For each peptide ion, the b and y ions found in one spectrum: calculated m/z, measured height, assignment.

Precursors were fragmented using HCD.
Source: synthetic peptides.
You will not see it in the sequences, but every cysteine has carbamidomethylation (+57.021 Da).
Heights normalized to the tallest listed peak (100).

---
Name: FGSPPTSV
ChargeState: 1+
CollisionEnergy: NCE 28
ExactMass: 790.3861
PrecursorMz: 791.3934
m_z: [292.129,389.182,403.219,486.235,500.271,587.304,674.314]
rel: [2,4,6,1,100,10,8]
label: ["b3","b4","y4","b5","y5","y6","b7"]

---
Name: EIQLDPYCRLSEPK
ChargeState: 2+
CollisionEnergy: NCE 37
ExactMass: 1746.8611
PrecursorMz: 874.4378
m_z: [147.113,243.134,244.166,371.193,460.240,573.324,575.290,729.425,889.456,1052.519,1149.572,1175.551,1264.599,1375.667,1377.683,1504.710,1505.742]
rel: [11,8,49,16,2,1,14,4,5,5,100,2,13,3,9,6,6]
label: ["y1","b2","y2","b3","y4","y5","y9^2+","y6","y7","y8","y9","b9","y10","b11","y11","b12","y12"]

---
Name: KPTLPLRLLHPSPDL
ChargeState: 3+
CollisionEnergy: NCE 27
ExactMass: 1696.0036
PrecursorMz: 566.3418
m_z: [132.102,226.155,247.129,344.182,431.214,440.287,516.850,524.301,528.266,585.380,629.369,633.906,665.325,677.422,685.911,736.435,783.462,784.962,1032.693,1169.752,1257.731]
rel: [5,5,4,100,5,5,4,1,33,69,4,5,3,71,2,10,10,65,3,2,2]
label: ["y1","b2","y2","y3","y4","b4","b9^2+","y9^2+","y5","b10^2+","y11^2+","b11^2+","y6","b12^2+","y12^2+","y13^2+","b14^2+","y14^2+","b9","b10","y11"]

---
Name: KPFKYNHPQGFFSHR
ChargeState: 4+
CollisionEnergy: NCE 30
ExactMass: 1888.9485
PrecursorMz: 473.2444
m_z: [156.593,175.119,200.109,226.155,273.643,312.178,325.831,338.184,347.177,373.223,380.870,399.210,399.877,448.900,458.245,488.243,506.585,546.278,555.608,570.801,587.958,599.312,613.794,672.846,693.347,695.326,746.380,750.368,759.373,832.908,878.427,975.480]
rel: [10,45,15,6,13,34,37,4,6,6,4,91,6,8,26,68,5,58,15,10,100,40,5,37,5,23,11,25,41,17,6,17]
label: ["y2^2+","y1","y3^2+","b2","y4^2+","y2","y8^3+","b8^3+","y5^2+","b3","b9^3+","y3","b10^3+","b11^3+","b7^2+","y8^2+","y12^3+","y4","y13^3+","b9^2+","y14^3+","b10^2+","y10^2+","b11^2+","y5","y11^2+","b12^2+","y6","y12^2+","y13^2+","y7","y8"]

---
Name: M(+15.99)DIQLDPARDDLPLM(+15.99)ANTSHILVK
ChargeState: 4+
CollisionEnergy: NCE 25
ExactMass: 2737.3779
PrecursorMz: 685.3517
m_z: [147.113,246.181,263.070,359.265,376.154,399.248,447.252,456.269,504.212,565.305,586.274,609.408,617.296,643.788,669.695,670.374,696.440,700.330,708.037,726.916,732.323,745.732,788.418,797.488,805.398,826.112,864.455,911.531,982.568,1004.038,1118.094,1129.603]
rel: [14,10,51,3,63,2,3,2,16,13,3,3,10,8,71,84,11,14,36,5,21,51,100,8,10,40,14,11,16,3,3,6]
label: ["y1","y2","b2","y3","b3","y7^2+","y12^3+","y8^2+","b4","y10^2+","b10^2+","y5","b5","b11^2+","y18^3+","y12^2+","y6","b12^2+","y19^3+","y13^2+","b6","y20^3+","y21^3+","y7","b14^2+","y22^3+","y23^3+","y8","y9","y18^2+","y20^2+","y10"]

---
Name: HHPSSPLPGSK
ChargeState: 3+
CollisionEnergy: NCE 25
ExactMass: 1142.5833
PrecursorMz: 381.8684
m_z: [147.113,194.613,230.109,234.145,273.625,275.125,291.166,299.682,322.151,343.198,378.693,388.219,435.240,459.210,501.303,546.242,598.356,685.388,756.379,772.420]
rel: [3,14,9,7,6,34,9,13,12,1,2,100,4,3,7,29,19,7,4,2]
label: ["y1","y4^2+","b4^2+","y2","b5^2+","b2","y3","y6^2+","b6^2+","y7^2+","b7^2+","y4","y9^2+","b4","y5","b5","y6","y7","b7","y8"]